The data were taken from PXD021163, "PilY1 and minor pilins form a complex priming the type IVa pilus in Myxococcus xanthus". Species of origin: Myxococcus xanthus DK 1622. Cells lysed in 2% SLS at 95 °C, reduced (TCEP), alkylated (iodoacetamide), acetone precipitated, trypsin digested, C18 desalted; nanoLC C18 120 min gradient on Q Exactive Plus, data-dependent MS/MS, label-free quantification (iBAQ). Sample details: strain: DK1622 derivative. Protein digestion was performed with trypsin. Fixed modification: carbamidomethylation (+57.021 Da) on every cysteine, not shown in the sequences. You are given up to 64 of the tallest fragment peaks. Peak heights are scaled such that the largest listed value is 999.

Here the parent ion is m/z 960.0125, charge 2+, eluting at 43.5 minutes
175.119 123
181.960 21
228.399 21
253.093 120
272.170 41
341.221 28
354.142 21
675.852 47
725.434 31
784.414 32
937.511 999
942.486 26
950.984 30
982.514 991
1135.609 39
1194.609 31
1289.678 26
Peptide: LVQVERPDPTPGPMQVR
Confidence: 90%
Lower-ranked matches: none
PTMs: none | Bonds covered: 7 of 16 | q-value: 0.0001 | Source protein: Oxidoreductase, zinc-binding dehydrogenase family (MXAN_2314, Q1D9Y9) | Protein's organism: Myxococcus xanthus | Measured neutral mass: 1918.010 Da | Residues whose order the peaks leave open: L1-Q3, V4-E5, P7-D8, P9-T10, P11-G12, P13-V16
Peak labels: 175.12 is y1+, 341.22 is b3+, 675.85 is y12++, 725.43 is b6+, 784.41 is y7+, 937.51 is b8+, 982.51 is y9+, 1135.61 is b10+, 1194.61 is y11+, 1289.68 is b12+